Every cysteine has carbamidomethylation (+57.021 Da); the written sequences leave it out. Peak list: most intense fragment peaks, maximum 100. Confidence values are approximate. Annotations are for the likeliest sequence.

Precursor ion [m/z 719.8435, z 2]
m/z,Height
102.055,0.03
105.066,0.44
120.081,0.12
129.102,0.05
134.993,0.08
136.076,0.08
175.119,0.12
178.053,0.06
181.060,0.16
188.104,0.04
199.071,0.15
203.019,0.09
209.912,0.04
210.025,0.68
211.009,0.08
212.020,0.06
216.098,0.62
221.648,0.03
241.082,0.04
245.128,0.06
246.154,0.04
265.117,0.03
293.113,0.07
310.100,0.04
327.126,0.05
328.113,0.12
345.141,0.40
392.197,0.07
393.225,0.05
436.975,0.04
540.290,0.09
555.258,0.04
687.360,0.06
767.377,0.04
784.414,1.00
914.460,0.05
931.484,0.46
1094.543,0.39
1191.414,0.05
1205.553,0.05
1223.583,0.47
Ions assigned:
ion	m/z
y1	175.12
y2	246.15
y3	393.23
y4	540.29
y5	687.36
y6	784.41
y7	931.48
y8	1094.54
y9	1223.58
b2	216.10
b3	345.14
y7-NH3	914.46
b2-NH3	199.07
b3-H2O	327.13
b3-NH3	328.11
a2	188.10
int FP	245.13
int EY-CO	265.12
int EY	293.11
int FPF	392.20
int YFPF	555.26
imm(E)	102.06
imm(F)	120.08
imm(Y)	136.08
Candidate: SQEYFPFFFAR (very strong, 99%)
Formula: C72H91N15O17
Calculated mass: 1437.6717 Da
Share of listed intensity explained: 70%
Bond coverage: 9 of 10
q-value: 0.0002

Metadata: The study's record names Leishmania tarentolae and Trypanosoma cruzi cruzi. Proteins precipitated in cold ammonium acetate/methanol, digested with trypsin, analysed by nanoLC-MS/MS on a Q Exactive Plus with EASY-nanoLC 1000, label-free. Digestion was done with trypsin.